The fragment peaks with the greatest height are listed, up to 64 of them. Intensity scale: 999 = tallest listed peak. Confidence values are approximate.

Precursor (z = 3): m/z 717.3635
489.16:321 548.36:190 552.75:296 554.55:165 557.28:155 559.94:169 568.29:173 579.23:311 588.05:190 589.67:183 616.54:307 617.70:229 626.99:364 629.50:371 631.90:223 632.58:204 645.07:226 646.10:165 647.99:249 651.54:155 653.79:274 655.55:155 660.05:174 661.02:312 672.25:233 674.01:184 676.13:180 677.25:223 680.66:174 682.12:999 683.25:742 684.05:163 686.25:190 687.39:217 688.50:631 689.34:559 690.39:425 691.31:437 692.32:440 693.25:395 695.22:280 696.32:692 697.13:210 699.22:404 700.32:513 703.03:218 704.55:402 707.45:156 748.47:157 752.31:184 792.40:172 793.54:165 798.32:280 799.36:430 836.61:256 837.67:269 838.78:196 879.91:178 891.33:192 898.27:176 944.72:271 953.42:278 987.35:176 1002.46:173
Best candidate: no confident match
Neutral mass: 2149.069 Da

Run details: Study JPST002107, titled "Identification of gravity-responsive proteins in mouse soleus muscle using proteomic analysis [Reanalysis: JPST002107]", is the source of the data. The sample was obtained from Mus musculus. Digestion of the proteins employed trypsin. The fragmentation method was CID, and the measurements were made on LTQ Orbitrap Elite. MS2 resolution: low (0.5 m/z tolerance).